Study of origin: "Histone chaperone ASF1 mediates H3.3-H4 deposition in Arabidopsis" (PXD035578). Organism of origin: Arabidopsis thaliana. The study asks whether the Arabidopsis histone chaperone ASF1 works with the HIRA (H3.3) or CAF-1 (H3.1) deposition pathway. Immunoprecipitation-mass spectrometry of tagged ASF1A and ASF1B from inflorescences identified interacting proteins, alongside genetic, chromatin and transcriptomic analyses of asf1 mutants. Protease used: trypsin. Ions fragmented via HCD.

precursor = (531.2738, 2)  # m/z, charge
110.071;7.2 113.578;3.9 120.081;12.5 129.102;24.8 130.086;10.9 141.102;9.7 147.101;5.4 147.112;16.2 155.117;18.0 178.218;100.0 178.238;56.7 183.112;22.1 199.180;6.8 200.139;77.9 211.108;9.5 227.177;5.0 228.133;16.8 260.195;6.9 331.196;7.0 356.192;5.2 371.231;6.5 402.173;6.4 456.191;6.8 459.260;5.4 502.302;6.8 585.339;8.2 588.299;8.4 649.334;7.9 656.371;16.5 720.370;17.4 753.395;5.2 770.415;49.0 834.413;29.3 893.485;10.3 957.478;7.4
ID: NLNAM[Oxidation]NQLK
Probability correct: 99%
Mods: oxidation on M5 | Elemental formula: C43H76N14O15S | Calculated mass: 1060.5335 Da | Precursor mass error: -0.5 ppm | Bond coverage: 6 of 8 | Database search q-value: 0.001 | Precursor neutral mass: 1060.533 Da
Assigned peaks: 147.112: y1 | 260.195: y2 | 502.302: y4 | 649.334: y5 | 720.370: y6 | 834.413: y7 | 228.133: b2 | 129.102: y1-H2O | 130.086: y1-NH3 | 371.231: y3-NH3 | 585.339: y5-CH4SO | 656.371: y6-CH4SO | 770.415: y7-CH4SO | 211.108: b2-NH3 | 200.139: a2 | 356.192: int. NQL